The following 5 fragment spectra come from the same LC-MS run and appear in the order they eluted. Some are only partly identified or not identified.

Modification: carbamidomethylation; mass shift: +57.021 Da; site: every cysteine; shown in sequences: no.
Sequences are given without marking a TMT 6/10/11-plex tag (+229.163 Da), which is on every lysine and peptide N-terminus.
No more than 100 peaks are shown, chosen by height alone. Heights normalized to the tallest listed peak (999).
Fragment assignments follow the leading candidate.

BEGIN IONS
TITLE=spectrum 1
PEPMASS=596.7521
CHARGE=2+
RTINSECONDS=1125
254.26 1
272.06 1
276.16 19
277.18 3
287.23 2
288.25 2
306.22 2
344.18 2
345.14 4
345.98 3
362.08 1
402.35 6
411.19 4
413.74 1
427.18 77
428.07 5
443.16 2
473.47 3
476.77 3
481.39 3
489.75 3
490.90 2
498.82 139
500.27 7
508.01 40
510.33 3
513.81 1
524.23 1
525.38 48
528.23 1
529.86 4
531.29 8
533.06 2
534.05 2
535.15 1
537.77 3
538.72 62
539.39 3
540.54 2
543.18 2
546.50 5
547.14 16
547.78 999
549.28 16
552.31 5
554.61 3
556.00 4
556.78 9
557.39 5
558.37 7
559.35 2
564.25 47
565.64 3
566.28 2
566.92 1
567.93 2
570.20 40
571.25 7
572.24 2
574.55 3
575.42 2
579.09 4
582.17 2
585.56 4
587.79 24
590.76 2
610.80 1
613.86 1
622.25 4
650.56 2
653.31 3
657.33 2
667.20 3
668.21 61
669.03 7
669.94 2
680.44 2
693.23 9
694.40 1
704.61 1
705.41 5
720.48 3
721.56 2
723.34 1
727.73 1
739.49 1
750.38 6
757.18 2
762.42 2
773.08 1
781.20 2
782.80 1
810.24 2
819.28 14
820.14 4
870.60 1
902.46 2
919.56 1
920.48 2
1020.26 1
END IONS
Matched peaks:
mz,ion
427.18,b3-H3PO4
428.07,b3-H3PO4 isotope
525.38,b3
547.78,parent-H3PO4++
570.20,y6-H3PO4
571.25,y6-H3PO4 isotope
587.79,parent-H2O++
668.21,y6
669.03,y6 isotope
Rank 1: GGT[Phospho]PAGS[Phospho]TR
Assignment confidence: probable, 85%
Other possibilities: anything else (unlikely, 15%)
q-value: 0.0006
Precursor neutral mass: 1191.490 Da

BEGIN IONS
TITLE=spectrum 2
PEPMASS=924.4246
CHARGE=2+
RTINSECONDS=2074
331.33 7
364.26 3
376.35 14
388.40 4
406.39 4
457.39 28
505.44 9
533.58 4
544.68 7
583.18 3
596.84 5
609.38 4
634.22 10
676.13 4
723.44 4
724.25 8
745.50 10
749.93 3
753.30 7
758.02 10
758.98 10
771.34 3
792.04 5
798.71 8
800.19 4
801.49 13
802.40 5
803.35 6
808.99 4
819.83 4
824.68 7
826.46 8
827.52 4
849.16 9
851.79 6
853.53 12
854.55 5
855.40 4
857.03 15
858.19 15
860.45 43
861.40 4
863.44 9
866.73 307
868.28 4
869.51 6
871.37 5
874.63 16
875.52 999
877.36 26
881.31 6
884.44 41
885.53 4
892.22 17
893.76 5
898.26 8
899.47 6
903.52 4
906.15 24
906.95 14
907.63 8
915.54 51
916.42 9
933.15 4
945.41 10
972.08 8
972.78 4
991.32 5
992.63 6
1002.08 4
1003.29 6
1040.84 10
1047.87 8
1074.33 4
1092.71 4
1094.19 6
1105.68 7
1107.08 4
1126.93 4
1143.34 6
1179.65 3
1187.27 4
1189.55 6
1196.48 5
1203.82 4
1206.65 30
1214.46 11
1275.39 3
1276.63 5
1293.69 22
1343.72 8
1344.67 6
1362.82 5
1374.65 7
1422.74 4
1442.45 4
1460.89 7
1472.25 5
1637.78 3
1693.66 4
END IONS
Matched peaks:
mz,ion
457.39,b3-H3PO4
860.45,y5-NH3
861.40,y5-NH3 isotope
875.52,parent-H3PO4++
877.36,y5
915.54,parent-H2O++
1206.65,y8
1293.69,y9
Rank 1: TGS[Phospho]STNNNEEEK
Assignment confidence: possible, 55%
Other possibilities: T[Phospho]GSSTNNNEEEK (unlikely, 35%); TGSS[Phospho]TNNNEEEK (unlikely, 5%)
Precursor neutral mass: 1846.835 Da

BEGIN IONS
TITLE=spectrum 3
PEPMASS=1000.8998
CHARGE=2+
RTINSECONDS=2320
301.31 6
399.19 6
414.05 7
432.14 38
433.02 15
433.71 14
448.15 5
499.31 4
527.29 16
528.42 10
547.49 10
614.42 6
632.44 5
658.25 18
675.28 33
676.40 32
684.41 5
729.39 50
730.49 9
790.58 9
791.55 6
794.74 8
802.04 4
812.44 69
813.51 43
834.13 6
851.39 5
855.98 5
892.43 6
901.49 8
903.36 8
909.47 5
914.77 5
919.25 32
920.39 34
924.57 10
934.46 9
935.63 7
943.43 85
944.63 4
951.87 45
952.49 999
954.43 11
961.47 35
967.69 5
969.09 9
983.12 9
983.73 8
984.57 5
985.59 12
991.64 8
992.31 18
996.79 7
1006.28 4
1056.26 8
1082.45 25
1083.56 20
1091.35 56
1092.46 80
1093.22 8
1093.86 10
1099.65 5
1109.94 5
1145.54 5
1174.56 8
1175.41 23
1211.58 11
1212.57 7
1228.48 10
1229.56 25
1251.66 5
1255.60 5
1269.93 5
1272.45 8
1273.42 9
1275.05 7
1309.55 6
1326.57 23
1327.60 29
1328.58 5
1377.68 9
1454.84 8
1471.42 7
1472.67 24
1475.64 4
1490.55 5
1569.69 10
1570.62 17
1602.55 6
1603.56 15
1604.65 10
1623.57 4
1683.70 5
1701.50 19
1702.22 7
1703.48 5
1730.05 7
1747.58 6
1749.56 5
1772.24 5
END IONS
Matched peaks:
mz,ion
432.14,y3
433.02,y3 isotope
675.28,y5
729.39,b5
730.49,b5 isotope
812.44,b6-H3PO4
813.51,b6-H3PO4 isotope
919.25,y7
1082.45,b8
1083.56,b8 isotope
1091.35,y9
1326.57,b10
Rank 1: APESDT[Phospho]GDEDQDQER
Assignment confidence: probable, 85%
Other possibilities: APES[Phospho]DTGDEDQDQER (unlikely, 15%)
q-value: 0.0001
Precursor neutral mass: 1999.785 Da

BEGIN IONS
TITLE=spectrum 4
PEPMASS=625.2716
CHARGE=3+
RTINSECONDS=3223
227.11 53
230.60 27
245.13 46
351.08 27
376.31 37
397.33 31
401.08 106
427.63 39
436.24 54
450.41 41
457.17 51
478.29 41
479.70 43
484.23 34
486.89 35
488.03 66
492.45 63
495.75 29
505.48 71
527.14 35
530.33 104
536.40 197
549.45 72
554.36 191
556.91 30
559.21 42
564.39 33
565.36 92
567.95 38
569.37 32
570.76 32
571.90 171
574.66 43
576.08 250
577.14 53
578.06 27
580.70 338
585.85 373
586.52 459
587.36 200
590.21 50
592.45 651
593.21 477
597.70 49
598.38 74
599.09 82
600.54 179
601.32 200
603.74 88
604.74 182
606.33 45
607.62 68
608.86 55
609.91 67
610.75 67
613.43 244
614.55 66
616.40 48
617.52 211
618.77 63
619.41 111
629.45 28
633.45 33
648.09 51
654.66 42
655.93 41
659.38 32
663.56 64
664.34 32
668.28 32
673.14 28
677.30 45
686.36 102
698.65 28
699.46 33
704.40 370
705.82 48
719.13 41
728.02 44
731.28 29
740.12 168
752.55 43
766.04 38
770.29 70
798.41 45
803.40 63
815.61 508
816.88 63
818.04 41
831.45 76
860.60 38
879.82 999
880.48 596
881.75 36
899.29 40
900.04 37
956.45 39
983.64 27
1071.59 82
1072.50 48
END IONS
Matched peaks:
mz,ion
245.13,y2
401.08,y3
530.33,y4
536.40,b9++
580.70,b11-H3PO4++
585.85,b10++
592.45,parent-H3PO4+++
601.32,b5-H3PO4
619.41,parent-H2O+++
686.36,y6-H2O
699.46,b5
704.40,y6
803.40,y7
815.61,b14++
879.82,b15++
956.45,b8
1071.59,b9
Rank 1: SAS[Phospho]SGAEGDVSSEREP
Assignment confidence: possible, 50%
Other possibilities: SASS[Phospho]GAEGDVSSEREP (unlikely, 35%); S[Phospho]ASSGAEGDVSSEREP (unlikely, 15%)
Precursor neutral mass: 1872.793 Da

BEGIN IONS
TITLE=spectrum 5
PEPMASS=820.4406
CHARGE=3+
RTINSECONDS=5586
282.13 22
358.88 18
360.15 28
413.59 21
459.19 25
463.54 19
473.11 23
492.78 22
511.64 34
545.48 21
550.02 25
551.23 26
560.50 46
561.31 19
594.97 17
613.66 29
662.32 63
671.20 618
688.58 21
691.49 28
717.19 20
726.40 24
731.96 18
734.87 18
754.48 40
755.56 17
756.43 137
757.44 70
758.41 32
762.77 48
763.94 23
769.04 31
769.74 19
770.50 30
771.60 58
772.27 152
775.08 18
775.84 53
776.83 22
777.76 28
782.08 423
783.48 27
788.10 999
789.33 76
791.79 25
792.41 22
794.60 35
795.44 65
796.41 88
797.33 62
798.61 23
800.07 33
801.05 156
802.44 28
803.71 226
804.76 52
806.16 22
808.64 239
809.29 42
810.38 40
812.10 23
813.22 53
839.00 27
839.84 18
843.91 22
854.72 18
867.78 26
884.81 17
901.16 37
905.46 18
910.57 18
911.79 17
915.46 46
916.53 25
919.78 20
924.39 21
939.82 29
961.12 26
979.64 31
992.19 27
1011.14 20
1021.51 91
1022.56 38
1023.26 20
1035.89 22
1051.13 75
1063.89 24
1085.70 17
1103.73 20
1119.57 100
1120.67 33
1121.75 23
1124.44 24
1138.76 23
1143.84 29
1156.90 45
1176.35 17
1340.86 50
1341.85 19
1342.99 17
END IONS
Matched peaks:
mz,ion
360.15,y3
459.19,y4
671.20,b8++
688.58,a2
756.43,y7
757.44,y7 isotope
788.10,parent-H3PO4+++
796.41,b3-NH3
803.71,b11-H3PO4++
1021.51,y10-H3PO4
1119.57,y10
1120.67,y10 isotope
1340.86,b8
1341.85,b8 isotope
Rank 1: KEPVANQDPVS[Phospho]PSLVQGR
Assignment confidence: confident, 99%
Other possibilities: -
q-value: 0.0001
Precursor neutral mass: 2458.300 Da

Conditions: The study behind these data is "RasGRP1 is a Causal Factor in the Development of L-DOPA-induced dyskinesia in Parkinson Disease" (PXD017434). The sample comes from Mus musculus. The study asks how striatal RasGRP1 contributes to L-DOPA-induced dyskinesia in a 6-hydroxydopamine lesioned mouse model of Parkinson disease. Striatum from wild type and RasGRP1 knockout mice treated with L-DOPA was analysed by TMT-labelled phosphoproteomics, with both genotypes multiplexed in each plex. Sample conditions: material: striatum; treatment: L-DOPA; extract: phosphopeptide enrichment (Fe-NTA). Digestion was done with trypsin. Instrument used: Orbitrap Fusion. Fragmentation used: CID. Fragment m/z values are accurate only to about 0.5.